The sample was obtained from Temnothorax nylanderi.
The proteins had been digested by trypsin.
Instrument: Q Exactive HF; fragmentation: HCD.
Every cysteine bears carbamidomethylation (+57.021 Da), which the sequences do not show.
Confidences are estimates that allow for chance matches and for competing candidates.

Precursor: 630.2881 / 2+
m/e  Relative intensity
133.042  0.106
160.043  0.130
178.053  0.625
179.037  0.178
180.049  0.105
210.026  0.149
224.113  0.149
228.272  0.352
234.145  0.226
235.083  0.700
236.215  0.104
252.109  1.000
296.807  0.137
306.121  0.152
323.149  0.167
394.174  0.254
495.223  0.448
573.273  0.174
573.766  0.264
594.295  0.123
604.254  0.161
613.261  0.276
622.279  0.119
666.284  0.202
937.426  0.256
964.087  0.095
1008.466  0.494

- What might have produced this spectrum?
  {"NHADEVVTCSK": "very high, 99%"}

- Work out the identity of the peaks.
  * 133.042 = imm C(cam)
* 224.113 = a2
* 234.145 = y2
* 235.083 = b2-NH3
* 252.109 = b2
* 306.121 = b3-NH3
* 323.149 = b3
* 394.174 = y3
* 495.223 = y4
* 573.273 = y10²⁺
* 594.295 = y5
* 666.284 = b6
* 937.426 = y8
* 1008.466 = y9

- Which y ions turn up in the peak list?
  y2, y3, y4, y5, y8, y9 and y10.

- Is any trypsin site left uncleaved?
  None were missed.

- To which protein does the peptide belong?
  AMP deaminase 2 (LOC112461050, A0A6J1QMV9, Temnothorax curvispinosus), residues 1578 to 1588 (shared; other genes: 1).

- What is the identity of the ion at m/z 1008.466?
  m/z 1008.466 corresponds to y9, i.e. the last 9 residues (ADEVVTCSK), charge 1+.